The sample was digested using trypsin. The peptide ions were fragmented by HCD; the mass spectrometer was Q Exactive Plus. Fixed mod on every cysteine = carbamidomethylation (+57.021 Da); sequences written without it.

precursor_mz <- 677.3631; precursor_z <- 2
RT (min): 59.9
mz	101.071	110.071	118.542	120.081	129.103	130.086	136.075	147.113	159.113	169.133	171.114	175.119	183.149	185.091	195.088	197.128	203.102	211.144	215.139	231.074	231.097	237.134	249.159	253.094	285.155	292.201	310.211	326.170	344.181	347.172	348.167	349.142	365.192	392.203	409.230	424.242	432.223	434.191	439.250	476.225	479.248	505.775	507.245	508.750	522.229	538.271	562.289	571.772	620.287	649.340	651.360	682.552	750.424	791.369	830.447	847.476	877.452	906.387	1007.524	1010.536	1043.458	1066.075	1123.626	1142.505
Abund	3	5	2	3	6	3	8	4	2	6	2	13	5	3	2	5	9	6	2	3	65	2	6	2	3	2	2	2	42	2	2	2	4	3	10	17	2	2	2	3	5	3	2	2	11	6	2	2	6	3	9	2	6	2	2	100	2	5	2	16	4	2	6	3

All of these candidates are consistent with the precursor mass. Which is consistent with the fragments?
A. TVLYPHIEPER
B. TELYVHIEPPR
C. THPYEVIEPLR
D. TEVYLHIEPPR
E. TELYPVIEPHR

Answer: E

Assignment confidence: 0.99
Fragment matches: {"110.071": "imm. H", "136.075": "imm. Y", "169.133": "PV-CO internal", "175.119": "y1", "197.128": "PV internal", "203.102": "a2", "231.097": "b2", "310.211": "PVI internal", "326.170": "b3-H2O", "344.181": "b3", "392.203": "y3-NH3", "409.230": "y3", "424.242": "y7 2+", "479.248": "a4", "505.775": "y8 2+", "507.245": "b4", "538.271": "y4", "651.360": "y5", "750.424": "y6", "830.447": "y7-NH3", "847.476": "y7", "1010.536": "y8", "1123.626": "y9"}